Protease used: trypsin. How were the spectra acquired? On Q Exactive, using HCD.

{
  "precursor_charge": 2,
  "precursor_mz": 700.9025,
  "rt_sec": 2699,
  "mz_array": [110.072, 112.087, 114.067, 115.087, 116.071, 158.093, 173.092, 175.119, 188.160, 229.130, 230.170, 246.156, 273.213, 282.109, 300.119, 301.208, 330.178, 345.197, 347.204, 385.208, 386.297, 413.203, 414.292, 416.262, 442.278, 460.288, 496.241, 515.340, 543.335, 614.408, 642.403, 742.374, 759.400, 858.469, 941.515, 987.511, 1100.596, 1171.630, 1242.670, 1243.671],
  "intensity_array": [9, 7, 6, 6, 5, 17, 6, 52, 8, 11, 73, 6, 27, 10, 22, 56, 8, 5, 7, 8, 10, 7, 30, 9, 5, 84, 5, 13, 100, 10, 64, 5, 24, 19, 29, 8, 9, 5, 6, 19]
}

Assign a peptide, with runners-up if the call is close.
[TMT6plex]-ALEVPSDITAR (99%)

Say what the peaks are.
543.335 -> b3 | 460.288 -> y4 | 230.170 -> intact tag | 642.403 -> b4 | 301.208 -> b1 | 175.119 -> y1 | 414.292 -> b2 | 941.515 -> b7 | 273.213 -> a1 | 759.400 -> y7 | 300.119 -> PSD internal | 858.469 -> y8 | 158.093 -> y1-NH3 | 515.340 -> a3 | 229.130 -> y2-NH3 | 386.297 -> a2 | 282.109 -> PSD-H2O internal | 614.408 -> a4 | 1100.596 -> y10 | 330.178 -> y3-NH3 | 987.511 -> y9 | 347.204 -> y3 | 413.203 -> EVPS internal | 112.087 -> immonium R-NH3 | 246.156 -> y2 | 173.092 -> TA internal | 442.278 -> y4-H2O | 742.374 -> y7-NH3

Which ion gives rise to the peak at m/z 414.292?
Identity of m/z 414.292: b2 - the first 2 residues (AL), charge 1+.